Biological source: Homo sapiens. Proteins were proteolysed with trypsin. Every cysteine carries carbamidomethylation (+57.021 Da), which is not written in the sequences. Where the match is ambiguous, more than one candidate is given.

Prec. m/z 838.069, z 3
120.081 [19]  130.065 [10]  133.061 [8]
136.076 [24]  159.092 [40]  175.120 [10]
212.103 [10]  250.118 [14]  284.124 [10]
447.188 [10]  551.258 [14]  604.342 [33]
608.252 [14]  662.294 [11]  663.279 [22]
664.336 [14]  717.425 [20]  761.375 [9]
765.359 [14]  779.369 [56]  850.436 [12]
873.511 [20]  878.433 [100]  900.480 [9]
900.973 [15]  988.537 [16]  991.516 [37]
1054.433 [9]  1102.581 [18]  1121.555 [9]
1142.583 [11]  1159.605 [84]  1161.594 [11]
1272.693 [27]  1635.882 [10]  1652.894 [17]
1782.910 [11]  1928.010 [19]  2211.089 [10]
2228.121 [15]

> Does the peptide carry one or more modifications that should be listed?
Yes, record formylation on K15.

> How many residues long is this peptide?
It contains 21 residues.

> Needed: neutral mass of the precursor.
2511.185 Da, from (m/z − 1.00728) × 3.

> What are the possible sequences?
NYCGLPGEYWLGNDK(fo)ISQLTR [fairly confident]

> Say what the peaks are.
175.12 -> y1, 604.34 -> y5, 717.43 -> y6, 873.51 -> y7, 988.54 -> y8, 1102.58 -> y9, 1159.61 -> y10, 1272.69 -> y11, 608.25 -> b5, 1054.43 -> b9, 1142.58 -> y10-NH3, 250.12 -> a2, 284.12 -> int(PGE), 447.19 -> int(PGEY), 136.08 -> Imm-Y, 159.09 -> Imm-W

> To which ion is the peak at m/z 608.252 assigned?
At m/z 608.252 the ion is b5, which denotes the first 5 residues (NYCGL), charge 1+.

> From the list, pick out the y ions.
y1, y5, y6, y7, y8, y9, y10 and y11.

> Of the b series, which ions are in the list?
b5 and b9.

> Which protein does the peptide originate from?
Fibrinogen beta chain (FGB, P02675), residues 314 to 334.